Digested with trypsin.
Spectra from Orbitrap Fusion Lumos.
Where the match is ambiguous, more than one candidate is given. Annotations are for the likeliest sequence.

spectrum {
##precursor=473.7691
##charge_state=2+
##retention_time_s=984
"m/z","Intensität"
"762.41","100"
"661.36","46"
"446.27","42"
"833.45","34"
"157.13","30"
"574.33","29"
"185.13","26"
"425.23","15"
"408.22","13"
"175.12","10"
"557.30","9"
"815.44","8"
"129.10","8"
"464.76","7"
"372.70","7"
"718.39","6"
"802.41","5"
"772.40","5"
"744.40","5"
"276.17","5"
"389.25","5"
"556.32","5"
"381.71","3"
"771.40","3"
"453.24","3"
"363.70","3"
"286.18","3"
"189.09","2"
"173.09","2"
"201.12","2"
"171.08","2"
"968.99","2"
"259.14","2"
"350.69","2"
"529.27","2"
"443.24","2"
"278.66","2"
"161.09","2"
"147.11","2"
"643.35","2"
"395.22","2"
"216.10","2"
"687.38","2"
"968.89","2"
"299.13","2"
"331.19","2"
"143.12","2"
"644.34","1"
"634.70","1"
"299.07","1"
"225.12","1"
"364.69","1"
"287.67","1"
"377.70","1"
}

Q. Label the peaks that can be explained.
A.
175.12  y1
276.17  y2
389.25  y3
446.27  y4
574.33  y5
287.67  y5(2+)
661.36  y6
331.19  y6(2+)
762.41  y7
381.71  y7(2+)
833.45  y8
185.13  b2
286.18  b3
259.14  y2-NH3
556.32  y5-H2O
557.30  y5-NH3
278.66  y5-H2O(2+)
643.35  y6-H2O
644.34  y6-NH3
744.40  y7-H2O
372.70  y7-H2O(2+)
815.44  y8-H2O
408.22  y8-H2O(2+)
157.13  a2
464.76  precursor-H2O(2+)
161.09  int(TS-CO)
171.08  int(TS-H2O)
173.09  int(AT)
189.09  int(TS)
216.10  int(SQ)

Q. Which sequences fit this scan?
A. LATSQGLTR
Confidence in the match: very strong

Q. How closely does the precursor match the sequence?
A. The m/z calculates to 473.7694, so the error is -0.7 ppm.

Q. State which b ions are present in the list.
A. b2 and b3.

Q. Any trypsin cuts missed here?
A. No, none.

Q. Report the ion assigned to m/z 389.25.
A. m/z 389.25: y3, the last 3 residues (LTR), charge 1+.